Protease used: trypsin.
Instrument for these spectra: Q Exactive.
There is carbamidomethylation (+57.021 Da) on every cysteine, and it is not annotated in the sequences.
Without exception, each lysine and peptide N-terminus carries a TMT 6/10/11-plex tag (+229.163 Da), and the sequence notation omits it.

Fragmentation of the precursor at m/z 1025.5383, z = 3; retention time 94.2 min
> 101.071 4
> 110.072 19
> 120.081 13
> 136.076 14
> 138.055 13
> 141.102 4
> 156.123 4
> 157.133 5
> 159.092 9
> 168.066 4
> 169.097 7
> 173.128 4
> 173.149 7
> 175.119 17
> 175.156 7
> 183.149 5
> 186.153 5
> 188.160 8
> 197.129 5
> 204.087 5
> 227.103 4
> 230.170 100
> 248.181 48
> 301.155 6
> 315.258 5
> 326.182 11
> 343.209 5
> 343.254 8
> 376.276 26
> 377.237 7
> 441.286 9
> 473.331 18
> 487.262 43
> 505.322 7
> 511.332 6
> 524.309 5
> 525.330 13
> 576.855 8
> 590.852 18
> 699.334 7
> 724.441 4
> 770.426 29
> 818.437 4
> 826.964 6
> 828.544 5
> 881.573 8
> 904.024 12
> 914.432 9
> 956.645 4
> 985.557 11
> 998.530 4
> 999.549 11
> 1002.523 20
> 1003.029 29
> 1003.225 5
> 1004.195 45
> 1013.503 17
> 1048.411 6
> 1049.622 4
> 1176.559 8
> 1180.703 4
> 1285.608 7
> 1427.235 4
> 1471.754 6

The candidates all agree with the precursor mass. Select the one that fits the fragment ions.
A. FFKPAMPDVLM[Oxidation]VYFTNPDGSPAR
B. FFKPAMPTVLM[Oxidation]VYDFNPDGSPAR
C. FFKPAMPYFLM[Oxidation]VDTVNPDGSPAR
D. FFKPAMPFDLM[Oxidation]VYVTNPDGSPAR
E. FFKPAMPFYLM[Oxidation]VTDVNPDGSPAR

Candidate D.

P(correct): 99%
Peak annotations: 230.170 -> cleaved tag, 1004.195 -> prec-CH4SO(3+), 487.262 -> y5, 770.426 -> b9(2+), 590.852 -> b6(2+), 1013.503 -> y10, 175.119 -> y1, 136.076 -> imm(Y), 525.330 -> b5(2+), 120.081 -> imm(F), 326.182 -> y3-NH3, 914.432 -> y9, 441.286 -> b3(2+), 881.573 -> b3, 1176.559 -> y11, 377.237 -> b1, 699.334 -> y7, 826.964 -> b10(2+), 1471.754 -> y14-CH4SO, 343.209 -> y3, 524.309 -> b2, 1180.703 -> b6